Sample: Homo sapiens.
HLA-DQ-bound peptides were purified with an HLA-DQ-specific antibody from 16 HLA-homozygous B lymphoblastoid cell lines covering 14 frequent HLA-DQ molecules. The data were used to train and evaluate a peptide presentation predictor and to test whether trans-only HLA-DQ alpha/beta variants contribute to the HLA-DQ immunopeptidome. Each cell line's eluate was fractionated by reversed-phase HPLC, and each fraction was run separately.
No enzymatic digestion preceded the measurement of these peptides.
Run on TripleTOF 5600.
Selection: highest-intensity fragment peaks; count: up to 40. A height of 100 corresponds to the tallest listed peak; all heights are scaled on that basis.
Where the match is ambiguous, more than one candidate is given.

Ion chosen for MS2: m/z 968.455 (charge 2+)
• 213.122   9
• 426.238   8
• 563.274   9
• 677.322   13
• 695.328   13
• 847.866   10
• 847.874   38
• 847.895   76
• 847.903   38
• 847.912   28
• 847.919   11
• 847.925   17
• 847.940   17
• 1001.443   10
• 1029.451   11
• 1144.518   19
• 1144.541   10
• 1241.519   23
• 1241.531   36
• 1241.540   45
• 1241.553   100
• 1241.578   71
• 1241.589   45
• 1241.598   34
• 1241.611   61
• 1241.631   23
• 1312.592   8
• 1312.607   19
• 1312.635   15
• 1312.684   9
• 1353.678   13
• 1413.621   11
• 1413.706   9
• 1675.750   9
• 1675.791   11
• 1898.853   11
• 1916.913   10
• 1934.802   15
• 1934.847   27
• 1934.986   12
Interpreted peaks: y2 = 213.122, y12 = 1144.518, y13 = 1241.553, y14 = 1312.592, y15 = 1413.621, y18^2 = 847.895, b8 = 695.328, b8-18 = 677.322
Best match: GPSPPSTAPGGSGAGEERMPP [90%]
Chemical formula: C80H126N24O30S
Share of listed intensity explained: 26%
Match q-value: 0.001
Protein match: Interleukin-2 receptor subunit beta (IL2RB, P14784)
Protein positions: 437-457
Protein's organism: Homo sapiens
Measured neutral mass: 1934.895 Da